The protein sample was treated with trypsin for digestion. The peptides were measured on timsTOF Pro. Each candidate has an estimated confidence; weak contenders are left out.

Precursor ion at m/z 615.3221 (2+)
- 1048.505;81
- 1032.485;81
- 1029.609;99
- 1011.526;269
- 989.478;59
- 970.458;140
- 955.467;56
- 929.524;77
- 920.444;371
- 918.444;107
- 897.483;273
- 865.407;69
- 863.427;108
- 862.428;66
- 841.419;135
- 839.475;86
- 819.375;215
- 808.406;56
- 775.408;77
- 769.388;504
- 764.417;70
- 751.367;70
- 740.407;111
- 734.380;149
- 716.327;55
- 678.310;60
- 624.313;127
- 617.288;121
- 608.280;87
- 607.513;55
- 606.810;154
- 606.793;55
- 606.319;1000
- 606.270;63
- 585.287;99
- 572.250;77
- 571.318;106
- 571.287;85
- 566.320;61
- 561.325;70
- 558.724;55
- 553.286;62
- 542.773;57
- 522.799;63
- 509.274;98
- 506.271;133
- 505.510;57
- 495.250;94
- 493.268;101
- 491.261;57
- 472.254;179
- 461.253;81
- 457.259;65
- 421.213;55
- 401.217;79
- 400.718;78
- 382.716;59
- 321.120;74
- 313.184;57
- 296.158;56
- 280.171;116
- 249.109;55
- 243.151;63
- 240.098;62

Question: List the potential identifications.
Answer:
#1 AFNKYPSFQK | 0.99

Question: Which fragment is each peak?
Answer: 461.253 [b4+]; 491.261 [y4-H2O+]; 506.271 [y8++]; 509.274 [y4+]; 571.287 [y9-NH3++]; 606.319 [y5+]; 606.810 [prec-NH3++]; 624.313 [b5+]; 751.367 [y6-H2O+]; 769.388 [y6+]; 808.406 [b7+]; 897.483 [y7+]; 955.467 [b8+]; 1011.526 [y8+]